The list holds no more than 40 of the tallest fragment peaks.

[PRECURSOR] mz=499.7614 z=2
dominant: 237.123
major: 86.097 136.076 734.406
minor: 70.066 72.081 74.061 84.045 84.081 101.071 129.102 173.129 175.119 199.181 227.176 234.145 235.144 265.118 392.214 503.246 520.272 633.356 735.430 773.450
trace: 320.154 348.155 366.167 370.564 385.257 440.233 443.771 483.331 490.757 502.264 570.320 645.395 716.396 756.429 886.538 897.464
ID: TYTIQGTSK [confident, 99%]
PTMs: none; Elemental formula: C43H71N11O16; Taxon: Mus musculus; Precursor neutral mass: 997.508 Da; Order taken from the database: G6-T7, S8-K9
Interpreted peaks: 74.06 = a1+, 84.05 = imm Q-NH3, 84.08 = imm K-NH3, 86.10 = imm L/I, 101.07 = imm Q, 129.10 = y1-H2O+, 136.08 = imm Y, 234.15 = y2+, 237.12 = a2+, 265.12 = b2+, 348.16 = b3-H2O+, 366.17 = b3+, 392.21 = y4+, 440.23 = y8-H2O++, 490.76 = precursor-H2O++, 502.26 = y5-H2O+, 503.25 = y5-NH3+, 520.27 = y5+, 633.36 = y6+, 716.40 = y7-H2O+, 734.41 = y7+, 897.46 = y8+

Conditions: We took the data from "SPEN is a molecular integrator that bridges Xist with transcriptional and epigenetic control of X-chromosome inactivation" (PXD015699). Sample from Mus musculus. Conditions of this sample: material: nuclear extract; extract: GFP-trap immunoprecipitate. The proteins had been digested by trypsin. Acquired on Q Exactive HF-X with HCD.